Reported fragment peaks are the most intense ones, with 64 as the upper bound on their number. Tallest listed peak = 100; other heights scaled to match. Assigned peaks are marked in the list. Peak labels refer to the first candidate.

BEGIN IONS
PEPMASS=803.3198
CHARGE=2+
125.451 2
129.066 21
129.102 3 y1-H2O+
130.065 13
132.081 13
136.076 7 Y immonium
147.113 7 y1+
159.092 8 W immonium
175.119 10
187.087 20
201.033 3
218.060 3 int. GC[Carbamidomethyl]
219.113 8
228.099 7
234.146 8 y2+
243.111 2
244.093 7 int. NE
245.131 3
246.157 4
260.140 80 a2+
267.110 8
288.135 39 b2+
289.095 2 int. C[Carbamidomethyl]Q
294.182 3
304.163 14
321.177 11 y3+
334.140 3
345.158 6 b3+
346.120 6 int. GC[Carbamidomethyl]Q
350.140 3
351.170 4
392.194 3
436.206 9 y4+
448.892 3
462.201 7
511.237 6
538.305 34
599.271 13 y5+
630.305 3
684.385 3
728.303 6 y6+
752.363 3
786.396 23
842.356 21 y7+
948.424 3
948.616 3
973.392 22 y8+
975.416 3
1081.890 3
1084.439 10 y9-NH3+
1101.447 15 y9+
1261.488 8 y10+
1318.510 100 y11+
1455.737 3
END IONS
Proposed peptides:
  TWGC[Carbamidomethyl]QMNEYDSSK: 0.99
Formula: C66H96N18O25S2 | Monoisotopic mass: 1604.6235 Da | Explained intensity: 62% | Bonds covered: 11 of 12 | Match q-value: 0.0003 | Source protein: tRNA-2-methylthio-N(6)-dimethylallyladenosine synthase (miaB, A0A2J0NT78) | Residues: 9-21 | Measured neutral mass: 1604.625 Da | Stretches of unproven order: T1-W2

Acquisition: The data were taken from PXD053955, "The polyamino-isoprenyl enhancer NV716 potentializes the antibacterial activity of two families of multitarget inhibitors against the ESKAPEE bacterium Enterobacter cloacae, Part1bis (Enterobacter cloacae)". The biological material was derived from Enterobacter cloacae. Sample details: strain: ATCC 23355; material: cell lysate; extract: streptavidin enrichment of click-labelled proteins. The digest was prepared with trypsin. The spectra were recorded on Q Exactive Plus. Note that fragments of known charge are reported as if singly charged.